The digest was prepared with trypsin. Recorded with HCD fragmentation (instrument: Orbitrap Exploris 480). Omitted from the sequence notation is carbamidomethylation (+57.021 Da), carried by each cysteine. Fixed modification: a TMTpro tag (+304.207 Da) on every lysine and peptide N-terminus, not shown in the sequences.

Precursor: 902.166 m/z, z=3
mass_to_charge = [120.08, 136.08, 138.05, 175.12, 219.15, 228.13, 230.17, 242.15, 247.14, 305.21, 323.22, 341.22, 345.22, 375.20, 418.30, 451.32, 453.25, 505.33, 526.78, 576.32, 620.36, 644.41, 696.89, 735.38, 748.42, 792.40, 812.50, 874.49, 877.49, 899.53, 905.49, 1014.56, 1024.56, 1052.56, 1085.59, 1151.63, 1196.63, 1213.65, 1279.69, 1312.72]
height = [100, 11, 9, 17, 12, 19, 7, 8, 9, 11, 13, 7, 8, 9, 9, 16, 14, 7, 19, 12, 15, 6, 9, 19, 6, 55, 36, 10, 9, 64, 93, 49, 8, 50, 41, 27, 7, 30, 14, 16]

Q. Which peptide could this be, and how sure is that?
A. SIDN[Deamidated]GIFVQLVQAN[Deamidated]SPASLVGLR, probability 99%

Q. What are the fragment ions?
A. y1 175.12; y3 345.22; y6 644.41; y8 812.50; y9 899.53; y10 1014.56; y11 1085.59; y12 1213.65; y13 1312.72; b2 505.33; b3 620.36; b4 735.38; b5 792.40; b6 905.49; b7 1052.56; b8 1151.63; b9 1279.69; y12-NH3 1196.63; a6 877.49; a7 1024.56; internal FV-CO 219.15; internal VQ 228.13; internal QL 242.15; internal FV 247.14; internal VQL 341.22; internal FVQ 375.20; imm(F) 120.08; whole tag 305.21

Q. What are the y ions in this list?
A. y1, y3, y6, y8, y9, y10, y11, y12 and y13.

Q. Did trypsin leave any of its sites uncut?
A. No missed cleavages.

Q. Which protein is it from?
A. Syntenin-1 (SDCBP, O00560), residues 131 to 153.